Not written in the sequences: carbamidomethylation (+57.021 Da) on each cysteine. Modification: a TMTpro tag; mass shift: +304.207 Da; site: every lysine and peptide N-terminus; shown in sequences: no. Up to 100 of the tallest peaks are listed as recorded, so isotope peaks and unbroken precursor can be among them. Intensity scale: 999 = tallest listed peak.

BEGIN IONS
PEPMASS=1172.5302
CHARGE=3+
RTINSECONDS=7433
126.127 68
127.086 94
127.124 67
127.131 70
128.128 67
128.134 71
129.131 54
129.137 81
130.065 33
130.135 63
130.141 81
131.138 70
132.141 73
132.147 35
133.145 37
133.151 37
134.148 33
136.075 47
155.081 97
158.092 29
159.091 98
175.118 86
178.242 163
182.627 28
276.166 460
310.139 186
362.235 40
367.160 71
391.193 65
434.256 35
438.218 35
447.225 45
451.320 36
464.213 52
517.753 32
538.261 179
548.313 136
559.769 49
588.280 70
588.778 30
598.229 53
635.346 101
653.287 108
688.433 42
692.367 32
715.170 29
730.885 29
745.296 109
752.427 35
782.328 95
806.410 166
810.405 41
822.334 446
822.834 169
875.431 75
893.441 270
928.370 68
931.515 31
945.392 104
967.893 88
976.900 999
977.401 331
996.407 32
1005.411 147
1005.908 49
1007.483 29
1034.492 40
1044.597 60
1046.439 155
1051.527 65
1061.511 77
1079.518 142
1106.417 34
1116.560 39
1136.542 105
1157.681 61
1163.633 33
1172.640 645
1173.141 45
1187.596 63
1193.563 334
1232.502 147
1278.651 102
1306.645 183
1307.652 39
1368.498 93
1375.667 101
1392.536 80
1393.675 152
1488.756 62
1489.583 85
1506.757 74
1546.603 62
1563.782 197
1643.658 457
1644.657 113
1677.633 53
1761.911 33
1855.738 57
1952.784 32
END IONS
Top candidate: GWSGNSWGGISLGPPDPGPCGETYEDFDTR
Confidence in the match: 99%
Formula: C148[13C]7H220N38[15N]2O52S
Theoretical neutral mass: 3514.5697 Da
Error: -0.3 ppm
Share of listed intensity explained: 82%
Protein's organism: Homo sapiens
Neutral mass: 3514.569 Da
Residues the ladder does not order: P15-D16, G21-E22
Ion assignments:
126.13	tag reporter
127.09	int(GP-CO)
127.12	tag reporter
127.13	tag reporter
128.13	tag reporter
128.13	tag reporter
129.13	tag reporter
129.14	tag reporter
130.14	tag reporter
130.14	tag reporter
131.14	tag reporter
132.14	tag reporter
132.15	tag reporter
133.15	tag reporter
133.15	tag reporter
134.15	tag reporter
136.08	imm(Y)
155.08	int(GP)
158.09	y1-NH3
159.09	imm(W)
175.12	y1
276.17	y2
310.14	int(PPD)
362.24	b1
367.16	int(GPPD)
391.19	y3
464.21	int(PPDPG)
538.26	y4
548.31	b2
598.23	int(PGPCGE)
635.35	b3
653.29	y5
692.37	b4
745.30	y12 2+
782.33	y6
806.41	b5
822.33	y14 2+
822.83	y14 2+ isotope
875.43	b6-H2O
893.44	b6
928.37	y16 2+
945.39	y7
967.89	y17-H2O 2+
976.90	y17 2+
977.40	y17 2+ isotope
996.41	y18-H2O 2+
1005.41	y18 2+
1005.91	y18 2+ isotope
1046.44	y8
1051.53	a7
1061.51	b7-H2O
1079.52	b7
1136.54	b8
1193.56	b9
1232.50	y10
1278.65	a10
1306.65	b10
1307.65	b10 isotope
1375.67	b11-H2O
1392.54	y11
1393.68	b11
1488.76	b12-H2O
1489.58	y12
1506.76	b12
1546.60	y13
1563.78	b13
1643.66	y14
1644.66	y14 isotope
1855.74	y16
1952.78	y17

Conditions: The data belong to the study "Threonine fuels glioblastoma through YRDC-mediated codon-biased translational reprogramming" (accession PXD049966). The analysed material came from Homo sapiens. The sample: strain: GSC456; material: glioblastoma stem cells; health: glioblastoma; fraction: 04. Enzyme used for proteolysis: trypsin. Measured on Orbitrap Fusion Lumos (HCD).